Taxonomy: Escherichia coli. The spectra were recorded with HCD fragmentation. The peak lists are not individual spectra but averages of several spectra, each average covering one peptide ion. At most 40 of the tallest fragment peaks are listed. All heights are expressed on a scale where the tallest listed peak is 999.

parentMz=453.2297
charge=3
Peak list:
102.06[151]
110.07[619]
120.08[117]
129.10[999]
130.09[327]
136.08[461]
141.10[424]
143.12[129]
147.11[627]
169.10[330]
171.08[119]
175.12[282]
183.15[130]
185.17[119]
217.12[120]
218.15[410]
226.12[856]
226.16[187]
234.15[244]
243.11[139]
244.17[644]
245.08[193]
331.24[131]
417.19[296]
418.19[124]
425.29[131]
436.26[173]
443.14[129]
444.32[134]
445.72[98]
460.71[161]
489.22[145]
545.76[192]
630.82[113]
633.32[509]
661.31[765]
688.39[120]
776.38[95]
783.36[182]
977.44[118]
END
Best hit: PAVLGHDEAAYSK
How sure: 65%
Also possible: PAVLGHDEAAY[+15.9949]AK, probability 25%
Matched peaks under the best match:
m/z 102.06: Imm-E
m/z 110.07: Imm-H
m/z 129.10: y1-H2O
m/z 130.09: y1-NH3
m/z 136.08: Imm-Y
m/z 141.10: a2
m/z 147.11: y1
m/z 169.10: b2
m/z 217.12: y2-NH3
m/z 234.15: y2
m/z 245.08: DE internal
m/z 445.72: b9++
m/z 460.71: y8++
m/z 489.22: y9++
m/z 545.76: y10++
m/z 630.82: y12++
m/z 783.36: y7
m/z 977.44: y9